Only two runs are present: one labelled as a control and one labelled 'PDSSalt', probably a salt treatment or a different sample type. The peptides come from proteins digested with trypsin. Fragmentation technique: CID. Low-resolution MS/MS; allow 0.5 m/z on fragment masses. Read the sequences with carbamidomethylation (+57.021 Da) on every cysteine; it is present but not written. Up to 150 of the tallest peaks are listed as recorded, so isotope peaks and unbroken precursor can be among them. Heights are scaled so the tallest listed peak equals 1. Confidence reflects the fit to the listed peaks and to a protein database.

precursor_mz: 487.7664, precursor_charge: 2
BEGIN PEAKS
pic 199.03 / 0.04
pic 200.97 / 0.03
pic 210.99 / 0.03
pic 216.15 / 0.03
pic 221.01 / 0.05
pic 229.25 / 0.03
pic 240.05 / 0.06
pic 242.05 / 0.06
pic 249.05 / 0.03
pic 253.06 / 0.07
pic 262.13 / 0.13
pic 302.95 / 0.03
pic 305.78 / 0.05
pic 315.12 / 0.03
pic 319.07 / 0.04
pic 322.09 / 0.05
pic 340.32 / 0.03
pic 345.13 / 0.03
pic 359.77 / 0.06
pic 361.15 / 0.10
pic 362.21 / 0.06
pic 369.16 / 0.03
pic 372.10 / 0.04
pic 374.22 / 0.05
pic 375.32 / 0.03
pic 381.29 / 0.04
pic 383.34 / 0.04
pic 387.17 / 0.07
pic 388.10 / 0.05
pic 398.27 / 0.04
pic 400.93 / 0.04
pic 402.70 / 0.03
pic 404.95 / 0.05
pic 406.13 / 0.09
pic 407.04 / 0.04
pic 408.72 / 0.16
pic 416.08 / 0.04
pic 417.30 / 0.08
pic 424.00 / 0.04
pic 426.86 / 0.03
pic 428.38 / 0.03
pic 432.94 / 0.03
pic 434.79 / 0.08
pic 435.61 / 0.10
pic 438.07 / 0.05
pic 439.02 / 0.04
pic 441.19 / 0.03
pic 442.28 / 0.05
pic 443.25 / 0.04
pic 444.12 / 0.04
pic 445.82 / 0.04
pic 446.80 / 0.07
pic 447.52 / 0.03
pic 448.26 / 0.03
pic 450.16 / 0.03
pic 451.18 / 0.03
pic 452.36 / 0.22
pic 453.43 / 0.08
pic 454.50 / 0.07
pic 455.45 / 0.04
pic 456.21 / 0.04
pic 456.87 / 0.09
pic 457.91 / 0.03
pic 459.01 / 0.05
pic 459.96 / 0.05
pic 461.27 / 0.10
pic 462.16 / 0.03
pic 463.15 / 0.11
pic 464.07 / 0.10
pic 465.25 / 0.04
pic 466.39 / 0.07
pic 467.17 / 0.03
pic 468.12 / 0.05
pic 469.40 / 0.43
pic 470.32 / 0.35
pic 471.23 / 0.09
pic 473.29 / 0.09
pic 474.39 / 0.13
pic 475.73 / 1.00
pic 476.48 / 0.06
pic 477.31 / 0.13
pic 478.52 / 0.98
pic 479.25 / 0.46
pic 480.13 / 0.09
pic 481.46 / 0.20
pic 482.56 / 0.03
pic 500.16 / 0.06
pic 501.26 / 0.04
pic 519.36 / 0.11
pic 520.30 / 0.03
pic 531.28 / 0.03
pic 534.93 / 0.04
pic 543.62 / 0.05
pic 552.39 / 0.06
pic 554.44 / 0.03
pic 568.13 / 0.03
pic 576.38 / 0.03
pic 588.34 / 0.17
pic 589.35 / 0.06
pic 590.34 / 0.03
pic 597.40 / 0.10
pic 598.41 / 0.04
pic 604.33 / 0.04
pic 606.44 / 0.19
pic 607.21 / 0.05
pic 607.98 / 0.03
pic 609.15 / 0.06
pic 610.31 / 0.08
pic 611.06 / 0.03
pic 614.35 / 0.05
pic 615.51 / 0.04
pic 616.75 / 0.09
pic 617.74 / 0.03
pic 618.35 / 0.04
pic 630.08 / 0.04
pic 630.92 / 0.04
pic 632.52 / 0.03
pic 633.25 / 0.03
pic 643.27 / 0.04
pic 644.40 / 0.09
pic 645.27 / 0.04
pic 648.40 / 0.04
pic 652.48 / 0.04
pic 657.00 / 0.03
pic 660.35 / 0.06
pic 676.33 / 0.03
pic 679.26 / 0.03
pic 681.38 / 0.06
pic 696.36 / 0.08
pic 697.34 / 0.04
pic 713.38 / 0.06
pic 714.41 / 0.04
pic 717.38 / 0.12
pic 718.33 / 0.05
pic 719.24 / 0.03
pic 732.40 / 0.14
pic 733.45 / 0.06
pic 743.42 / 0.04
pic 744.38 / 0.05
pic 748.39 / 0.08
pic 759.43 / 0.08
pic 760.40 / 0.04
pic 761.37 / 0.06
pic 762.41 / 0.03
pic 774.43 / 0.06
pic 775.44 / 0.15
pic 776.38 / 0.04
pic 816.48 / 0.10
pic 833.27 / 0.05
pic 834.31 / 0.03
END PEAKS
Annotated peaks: y2 +SR = 262.13, y3 +V = 361.15, y4 +L = 474.39, y5 +N = 588.34, y6 +E = 717.38, y7 +V = 816.48, y7^2 = 408.72, b4 = 387.17, b6 +NL = 614.35, b7 +V = 713.38, b4-H2O = 369.16, b7-NH3 = 696.36, p-H2O^2 = 478.52, y5 M+1 = 589.35, b7-NH3 M+1 = 697.34, b7 M+1 = 714.41, y6 M+1 = 718.33
Proposed peptides:
#1 GTVENLVSR, 0.99
Modified residues: none
Chemical formula: C40H71N13O15
Monoisotopic mass: 973.5193 Da
Matched intensity: 20%
Observed mass: 973.518 Da
Residues the ladder does not order: G1-T2, S8-R9